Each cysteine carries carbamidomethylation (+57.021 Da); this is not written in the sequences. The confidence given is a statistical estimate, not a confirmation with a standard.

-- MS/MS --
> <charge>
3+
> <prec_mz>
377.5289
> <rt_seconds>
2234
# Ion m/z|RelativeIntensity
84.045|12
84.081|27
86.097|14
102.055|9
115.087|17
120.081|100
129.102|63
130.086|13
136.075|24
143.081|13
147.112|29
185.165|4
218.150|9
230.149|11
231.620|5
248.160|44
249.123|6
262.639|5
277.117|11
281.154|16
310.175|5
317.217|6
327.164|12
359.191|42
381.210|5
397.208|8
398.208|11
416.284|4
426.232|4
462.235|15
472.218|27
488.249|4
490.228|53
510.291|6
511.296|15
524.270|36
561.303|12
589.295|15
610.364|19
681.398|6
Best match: ESKYVFETK, probability 0.90
Molecular formula: C52H79N11O17
Theoretical neutral mass: 1129.5655 Da
Error: -0.6 ppm
Intensity explained: 70%
From protein: Lipoprotein (BATR1942_21055, A0ABM5M4P2)
Taxon: Bacillus atrophaeus
Annotated peaks:
m/z 120.081: Imm-F
m/z 129.102: y1-18
m/z 490.228: b4-18
m/z 248.160: y2
m/z 359.191: y3-18
m/z 524.270: y4
m/z 147.112: y1
m/z 84.081: Imm-K-17
m/z 136.075: Imm-Y
m/z 589.295: b5-18
m/z 130.086: y1-17
m/z 327.164: b3-18
m/z 84.045: Imm-E-18
m/z 277.117: FE internal
m/z 230.149: y2-18
m/z 102.055: a1
m/z 249.123: FE-28 internal
m/z 262.639: y4^2

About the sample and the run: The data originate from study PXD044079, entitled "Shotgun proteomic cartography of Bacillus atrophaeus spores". The sample is from Bacillus atrophaeus ATCC 9372. The sample: strain: ATCC 9372; material: spores; extract: SDS-PAGE single band, trypsin digest. Protease for the digest: trypsin. MS used: Q Exactive HF.